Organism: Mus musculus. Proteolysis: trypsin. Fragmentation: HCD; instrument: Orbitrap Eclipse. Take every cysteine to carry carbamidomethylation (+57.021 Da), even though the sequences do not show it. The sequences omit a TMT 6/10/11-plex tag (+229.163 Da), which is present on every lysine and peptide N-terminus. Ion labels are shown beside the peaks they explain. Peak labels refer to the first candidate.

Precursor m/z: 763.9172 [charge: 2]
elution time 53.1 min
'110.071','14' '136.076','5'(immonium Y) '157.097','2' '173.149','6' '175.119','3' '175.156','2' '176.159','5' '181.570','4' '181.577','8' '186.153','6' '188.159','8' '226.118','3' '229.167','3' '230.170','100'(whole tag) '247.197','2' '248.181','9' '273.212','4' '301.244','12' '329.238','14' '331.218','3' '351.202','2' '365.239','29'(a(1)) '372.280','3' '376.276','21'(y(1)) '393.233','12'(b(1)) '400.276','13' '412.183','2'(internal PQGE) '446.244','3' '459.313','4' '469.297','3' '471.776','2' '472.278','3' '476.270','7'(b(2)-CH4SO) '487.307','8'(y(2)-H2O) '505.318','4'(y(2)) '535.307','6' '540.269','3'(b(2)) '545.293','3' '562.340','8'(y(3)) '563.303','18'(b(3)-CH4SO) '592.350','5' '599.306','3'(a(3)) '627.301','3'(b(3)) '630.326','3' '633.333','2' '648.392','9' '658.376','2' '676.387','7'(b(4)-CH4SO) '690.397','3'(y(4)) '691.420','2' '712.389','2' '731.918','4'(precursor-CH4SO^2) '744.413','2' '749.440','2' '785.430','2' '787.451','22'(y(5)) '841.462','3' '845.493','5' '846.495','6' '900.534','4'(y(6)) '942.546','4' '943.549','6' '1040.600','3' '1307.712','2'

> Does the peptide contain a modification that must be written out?
Yes. What should be reported: oxidation on M2.

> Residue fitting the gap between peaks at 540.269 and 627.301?
The interval measures 87.032 and matches serine (S), residue mass 87.032.

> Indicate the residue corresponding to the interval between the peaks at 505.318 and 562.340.
gap=57.022; residue=glycine (G); residue mass=57.021

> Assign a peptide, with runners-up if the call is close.
YM(+15.99)SLPQGEK, probability 0.99